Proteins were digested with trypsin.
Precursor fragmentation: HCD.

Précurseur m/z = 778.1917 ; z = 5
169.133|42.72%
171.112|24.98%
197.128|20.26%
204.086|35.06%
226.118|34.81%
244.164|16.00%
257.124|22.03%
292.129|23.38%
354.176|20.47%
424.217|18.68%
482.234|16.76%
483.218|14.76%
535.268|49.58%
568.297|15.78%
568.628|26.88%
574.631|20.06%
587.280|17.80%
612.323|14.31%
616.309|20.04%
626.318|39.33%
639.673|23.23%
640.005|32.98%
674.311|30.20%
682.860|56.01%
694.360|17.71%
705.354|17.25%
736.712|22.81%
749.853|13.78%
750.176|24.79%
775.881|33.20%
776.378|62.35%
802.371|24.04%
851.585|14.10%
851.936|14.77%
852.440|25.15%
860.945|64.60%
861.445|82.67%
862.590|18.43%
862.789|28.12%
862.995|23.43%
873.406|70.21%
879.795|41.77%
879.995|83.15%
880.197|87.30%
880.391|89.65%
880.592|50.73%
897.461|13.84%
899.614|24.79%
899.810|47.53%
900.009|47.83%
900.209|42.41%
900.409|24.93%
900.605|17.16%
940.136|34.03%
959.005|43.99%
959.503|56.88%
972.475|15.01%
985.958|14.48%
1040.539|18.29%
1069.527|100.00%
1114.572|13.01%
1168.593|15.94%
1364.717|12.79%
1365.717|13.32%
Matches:
1. RPLEQQQPHHIPTSAPVYQQPQQ[Deamidated]QPVAQSYGGYK, probability 25%
2. RPLEQQQPHHIPTSAPVYQQPQQQ[Deamidated]PVAQSYGGYK, probability 25%
3. RPLEQQQPHHIPTSAPVYQQPQ[Deamidated]QQPVAQSYGGYK, probability 25%
4. something unlisted, probability 25%
Assigned peaks (best match): 424.217 y4, 587.280 y5, 674.311 y6, 802.371 y7, 873.406 y8, 972.475 y9, 1069.527 y10, 535.268 y10^2, 776.378 y14^2, 985.958 y17^2, 1114.572 b9, 626.318 b10^2, 1364.717 b11, 682.860 b11^2, 860.945 b15^2, 959.005 b17^2, 639.673 b17^3, 1040.539 b18^2, 736.712 b19^3, 1168.593 b20^2, 940.136 b24^3, 959.503 b8-H2O, 851.936 b15-H2O^2, 169.133 internal-PV-CO, 171.112 internal-VA, 197.128 internal-PV, 226.118 internal-QP, 257.124 internal-QQ, 292.129 internal-YQ, 354.176 internal-QQP, 482.234 internal-QQQP, 483.218 internal-QPQQ[Deamidated], 616.309 internal-PVYQQ, 640.005 b17^3+i, 852.440 b15-H2O^2+i, 861.445 b15^2+i, 1365.717 b11+i